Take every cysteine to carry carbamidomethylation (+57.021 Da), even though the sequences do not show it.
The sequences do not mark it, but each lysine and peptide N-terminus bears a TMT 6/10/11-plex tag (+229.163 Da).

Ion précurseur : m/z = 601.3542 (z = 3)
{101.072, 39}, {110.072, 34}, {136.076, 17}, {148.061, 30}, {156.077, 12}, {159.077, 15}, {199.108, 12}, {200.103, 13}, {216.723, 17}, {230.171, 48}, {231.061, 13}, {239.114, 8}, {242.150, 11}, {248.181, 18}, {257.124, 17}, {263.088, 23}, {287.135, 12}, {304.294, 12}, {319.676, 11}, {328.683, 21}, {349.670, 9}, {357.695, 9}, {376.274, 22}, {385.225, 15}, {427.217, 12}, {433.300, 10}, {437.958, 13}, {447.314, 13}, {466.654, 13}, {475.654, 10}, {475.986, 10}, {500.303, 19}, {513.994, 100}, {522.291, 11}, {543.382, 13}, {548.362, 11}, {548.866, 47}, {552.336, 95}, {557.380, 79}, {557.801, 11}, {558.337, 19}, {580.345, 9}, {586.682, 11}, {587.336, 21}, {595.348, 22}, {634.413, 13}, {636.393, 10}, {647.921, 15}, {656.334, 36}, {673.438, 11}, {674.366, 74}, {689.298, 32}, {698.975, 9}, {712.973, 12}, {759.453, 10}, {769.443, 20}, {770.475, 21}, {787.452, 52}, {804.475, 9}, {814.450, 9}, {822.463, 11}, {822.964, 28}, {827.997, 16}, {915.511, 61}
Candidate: RGVTIKPTIDDE
Confidence: 90%
Modifications: only the fixed ones | Precursor error: +3.1 ppm | Share of listed intensity explained: 23% | Residues the ladder does not order: R1-K6, P7-I9
Assigned peaks:
ion	m/z
b6++	557.380
whole tag	230.171
b6-NH3++	548.866
y6	689.298
y1	148.061
y2	263.088
parent-H2O+++	595.348
b11++	827.997
b8-NH3++	647.921
internal PTID	427.217
b9++	712.973

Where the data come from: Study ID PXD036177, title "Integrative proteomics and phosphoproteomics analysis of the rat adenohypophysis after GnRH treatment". The analysed material came from Rattus norvegicus. The sample: material: adenohypophysis; multiplexed conditions: negative control and GnRH (gonadorelin) treated. Peptides were produced with trypsin as the protease. Measured on Q Exactive HF (HCD).